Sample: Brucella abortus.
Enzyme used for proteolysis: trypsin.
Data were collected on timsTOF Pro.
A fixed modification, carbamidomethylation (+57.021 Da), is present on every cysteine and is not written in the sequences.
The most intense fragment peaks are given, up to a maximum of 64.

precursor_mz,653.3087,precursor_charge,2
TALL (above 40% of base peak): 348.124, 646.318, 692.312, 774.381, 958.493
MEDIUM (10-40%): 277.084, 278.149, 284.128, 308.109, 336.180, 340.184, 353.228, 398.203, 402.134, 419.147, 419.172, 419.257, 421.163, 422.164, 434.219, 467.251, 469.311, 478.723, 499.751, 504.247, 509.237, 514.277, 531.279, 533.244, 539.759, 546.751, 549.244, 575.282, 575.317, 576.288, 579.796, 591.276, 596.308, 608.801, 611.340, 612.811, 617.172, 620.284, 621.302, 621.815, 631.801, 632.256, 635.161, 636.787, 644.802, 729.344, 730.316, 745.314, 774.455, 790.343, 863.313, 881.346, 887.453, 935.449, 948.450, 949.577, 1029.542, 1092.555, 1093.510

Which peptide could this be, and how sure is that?
#1 M(ox)EAALQAGDLDR	0.99

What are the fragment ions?
b2	277.084
b3	348.124
y5	575.282
y11²⁺	579.796
b6-CH4SO	596.308
precursor-NH3²⁺	644.802
y6	646.318
y7	774.381
y8	887.453
y9	958.493
y10	1029.542

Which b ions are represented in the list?
b2 and b3.

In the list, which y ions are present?
y5, y6, y7, y8, y9, y10 and y11.